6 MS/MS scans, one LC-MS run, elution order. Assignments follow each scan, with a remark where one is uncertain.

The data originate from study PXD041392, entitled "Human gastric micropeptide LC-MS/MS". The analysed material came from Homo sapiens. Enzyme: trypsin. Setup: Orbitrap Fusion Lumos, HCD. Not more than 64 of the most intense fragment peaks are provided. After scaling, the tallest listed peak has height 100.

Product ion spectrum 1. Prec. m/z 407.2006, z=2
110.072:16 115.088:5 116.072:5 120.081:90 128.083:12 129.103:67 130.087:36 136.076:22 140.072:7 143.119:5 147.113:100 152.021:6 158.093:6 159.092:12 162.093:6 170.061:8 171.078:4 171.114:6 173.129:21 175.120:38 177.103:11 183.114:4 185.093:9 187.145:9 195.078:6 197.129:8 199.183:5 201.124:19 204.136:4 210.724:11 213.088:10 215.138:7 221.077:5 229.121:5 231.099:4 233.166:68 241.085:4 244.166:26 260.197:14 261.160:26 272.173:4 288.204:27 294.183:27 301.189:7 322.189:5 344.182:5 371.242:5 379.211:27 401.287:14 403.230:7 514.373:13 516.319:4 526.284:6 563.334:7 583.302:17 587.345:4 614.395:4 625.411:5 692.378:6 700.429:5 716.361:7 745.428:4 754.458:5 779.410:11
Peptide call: ETGFGFR, probability 80%
Ion assignments: 120.08 [imm F]; 158.09 [y1-NH3]; 175.12 [y1]; 213.09 [b2-H2O]; 231.10 [b2]; 322.19 [y2]; 379.21 [y3]; 526.28 [y4]; 583.30 [y5]

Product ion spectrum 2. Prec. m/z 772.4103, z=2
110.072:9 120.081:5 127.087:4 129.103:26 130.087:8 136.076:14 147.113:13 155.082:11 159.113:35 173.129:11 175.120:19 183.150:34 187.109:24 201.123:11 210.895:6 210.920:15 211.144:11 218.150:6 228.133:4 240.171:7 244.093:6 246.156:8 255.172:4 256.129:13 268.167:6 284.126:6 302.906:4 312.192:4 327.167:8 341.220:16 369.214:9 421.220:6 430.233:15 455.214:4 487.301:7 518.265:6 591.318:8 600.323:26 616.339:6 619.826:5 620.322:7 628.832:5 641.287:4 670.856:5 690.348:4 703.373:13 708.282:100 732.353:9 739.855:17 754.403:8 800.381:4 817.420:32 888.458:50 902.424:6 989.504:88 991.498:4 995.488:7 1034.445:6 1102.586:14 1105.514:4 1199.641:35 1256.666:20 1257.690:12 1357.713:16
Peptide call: SVTGPITANSEQIAR, probability 99%
Modified residues: none
Precursor mass error: +3.8 ppm
Protein: TOM1-like protein 2 (TOM1L2, Q6ZVM7)
Protein positions: 209-223
Organism: Homo sapiens
Specificity: one end was not made by the enzyme
Ion assignments: 127.09 [int. GP-CO]; 155.08 [int. GP]; 159.11 [a2]; 173.13 [int. VT-CO]; 175.12 [y1]; 183.15 [int. PI-CO]; 187.11 [b2]; 201.12 [int. VT]; 211.14 [int. PI]; 246.16 [y2]; 256.13 [int. TGP]; 268.17 [int. GPI]; 312.19 [int. PIT]; 327.17 [b4-H2O]; 369.21 [int. TGPI]; 487.30 [y4]; 591.32 [y11-H2O²⁺]; 600.32 [y11²⁺]; 616.34 [y5]; 619.83 [y12-H2O²⁺]; 620.32 [y12-NH3²⁺]; 628.83 [y12²⁺]; 703.37 [y6]; 800.38 [y7-NH3]; 817.42 [y7]; 888.46 [y8]; 989.50 [y9]; 1102.59 [y10]; 1199.64 [y11]; 1256.67 [y12]; 1357.71 [y13]

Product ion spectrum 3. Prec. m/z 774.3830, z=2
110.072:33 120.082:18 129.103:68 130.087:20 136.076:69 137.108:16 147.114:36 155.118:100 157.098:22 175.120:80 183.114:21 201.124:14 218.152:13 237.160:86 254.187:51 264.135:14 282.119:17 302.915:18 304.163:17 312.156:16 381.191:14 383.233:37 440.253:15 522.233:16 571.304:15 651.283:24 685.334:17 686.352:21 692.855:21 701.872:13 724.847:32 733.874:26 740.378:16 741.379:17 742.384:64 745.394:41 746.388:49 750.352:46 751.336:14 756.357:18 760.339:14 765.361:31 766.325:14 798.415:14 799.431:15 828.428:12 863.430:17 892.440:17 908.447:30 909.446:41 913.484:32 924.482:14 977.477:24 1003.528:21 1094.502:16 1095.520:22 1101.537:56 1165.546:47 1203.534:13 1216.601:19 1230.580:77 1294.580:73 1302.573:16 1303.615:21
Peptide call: (+26)-VKEGMNIVEAM(ox)ER, probability 90%
Modified residues: an acetaldehyde adduct on the N-terminus and oxidation on M11
Precursor mass error: +2.0 ppm
Protein: Peptidyl-prolyl cis-trans isomerase A (PPIA, P62937)
Protein positions: 132-144
Organism: Homo sapiens
Ion assignments: 175.12 [y1]; 237.16 [b2-NH3]; 254.19 [b2]; 304.16 [y2]; 383.23 [b3]; 440.25 [b4]; 522.23 [y4]; 651.28 [y5]; 685.33 [b6]; 686.35 [y6-CH4SO]; 742.38 [precursor-CH4SO²⁺]; 750.35 [y6]; 765.36 [precursor-H2O²⁺]; 798.42 [b7]; 799.43 [y7-CH4SO]; 863.43 [y7]; 913.48 [y8-CH4SO]; 977.48 [y8]; 1101.54 [y10-CH4SO]; 1165.55 [y10]; 1230.58 [y11-CH4SO]; 1294.58 [y11]

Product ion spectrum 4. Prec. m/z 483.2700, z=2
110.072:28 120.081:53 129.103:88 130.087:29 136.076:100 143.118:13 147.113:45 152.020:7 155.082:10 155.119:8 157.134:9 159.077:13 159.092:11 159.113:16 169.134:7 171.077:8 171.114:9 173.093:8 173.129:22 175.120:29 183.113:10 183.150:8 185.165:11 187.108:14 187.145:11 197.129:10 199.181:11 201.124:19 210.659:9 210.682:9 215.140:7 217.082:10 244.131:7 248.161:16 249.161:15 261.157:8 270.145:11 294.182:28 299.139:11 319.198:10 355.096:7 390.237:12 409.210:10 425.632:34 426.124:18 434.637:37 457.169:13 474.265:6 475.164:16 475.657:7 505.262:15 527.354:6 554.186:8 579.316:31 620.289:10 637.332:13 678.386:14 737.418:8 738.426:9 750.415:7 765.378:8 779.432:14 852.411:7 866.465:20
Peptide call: VTSFAELAK, probability 35% or EVALDYKK, probability 30%
Different peptides fit this precursor.
Ion assignments for the leading candidate: 120.08 [imm F]; 129.10 [y1-H2O]; 130.09 [y1-NH3]; 147.11 [y1]; 173.13 [a2]; 183.11 [b2-H2O]; 201.12 [b2]; 270.15 [b3-H2O]; 474.27 [precursor-H2O²⁺]; 678.39 [y6]; 866.47 [y8]

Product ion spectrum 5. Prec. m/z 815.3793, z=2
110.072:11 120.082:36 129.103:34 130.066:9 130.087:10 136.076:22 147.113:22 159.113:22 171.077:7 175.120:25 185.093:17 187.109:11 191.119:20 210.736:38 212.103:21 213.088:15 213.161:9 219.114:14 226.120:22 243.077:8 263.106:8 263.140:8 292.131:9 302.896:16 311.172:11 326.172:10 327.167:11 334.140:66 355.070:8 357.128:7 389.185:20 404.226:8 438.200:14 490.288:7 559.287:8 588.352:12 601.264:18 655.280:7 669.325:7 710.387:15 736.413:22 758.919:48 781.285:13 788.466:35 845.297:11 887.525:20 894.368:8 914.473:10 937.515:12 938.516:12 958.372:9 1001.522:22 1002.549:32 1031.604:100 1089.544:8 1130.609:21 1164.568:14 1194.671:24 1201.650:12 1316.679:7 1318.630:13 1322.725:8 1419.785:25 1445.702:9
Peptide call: AFDMYSGDVM(ox)HLVK isolated at M+1, probability 85%
Modified residues: oxidation on M10
Protein: Protein FAM3D (FAM3D, Q96BQ1)
Protein positions: 118-131
Organism: Homo sapiens
Ion assignments: 110.07 [imm H]; 120.08 [imm F]; 129.10 [y1-H2O]; 130.09 [y1-NH3]; 136.08 [imm Y]; 147.11 [y1]; 191.12 [a2]; 219.11 [b2]; 334.14 [b3]; 914.47 [y8]; 937.52 [y9-CH4SO]; 938.52 [y9-CH4SO M+1]; 1001.52 [y9]; 1164.57 [y10]

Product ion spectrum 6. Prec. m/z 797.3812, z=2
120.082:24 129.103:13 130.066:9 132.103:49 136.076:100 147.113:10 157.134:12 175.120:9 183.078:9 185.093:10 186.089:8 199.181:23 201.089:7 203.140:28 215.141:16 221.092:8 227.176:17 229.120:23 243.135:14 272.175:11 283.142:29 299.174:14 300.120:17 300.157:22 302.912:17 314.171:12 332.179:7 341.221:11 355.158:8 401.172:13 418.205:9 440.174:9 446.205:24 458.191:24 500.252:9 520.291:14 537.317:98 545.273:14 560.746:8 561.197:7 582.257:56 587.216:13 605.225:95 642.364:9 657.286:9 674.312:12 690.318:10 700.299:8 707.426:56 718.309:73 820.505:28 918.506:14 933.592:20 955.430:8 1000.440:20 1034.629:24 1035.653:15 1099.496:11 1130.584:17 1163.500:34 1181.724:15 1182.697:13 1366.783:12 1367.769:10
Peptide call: (+26)-TGDTGM(ox)LPANYVEAI, probability 90%
Modified residues: an acetaldehyde adduct on the N-terminus and oxidation on M6
Precursor mass error: +5.4 ppm
Protein: LIM and SH3 domain protein 1 (LASP1, Q14847)
Protein positions: 247-261
Organism: Homo sapiens
Ion assignments: 132.10 [y1]; 136.08 [imm Y]; 185.09 [b2]; 203.14 [y2]; 283.14 [int. PAN]; 300.12 [b3]; 300.16 [int. VEA]; 314.17 [y3-H2O]; 332.18 [y3]; 401.17 [b4]; 440.17 [b5-H2O]; 446.21 [int. PANY]; 458.19 [b5]; 545.27 [int. PANYV]; 587.22 [b6-H2O]; 605.23 [b6]; 690.32 [a7]; 700.30 [b7-H2O]; 718.31 [b7]; 1000.44 [b10]; 1163.50 [b11]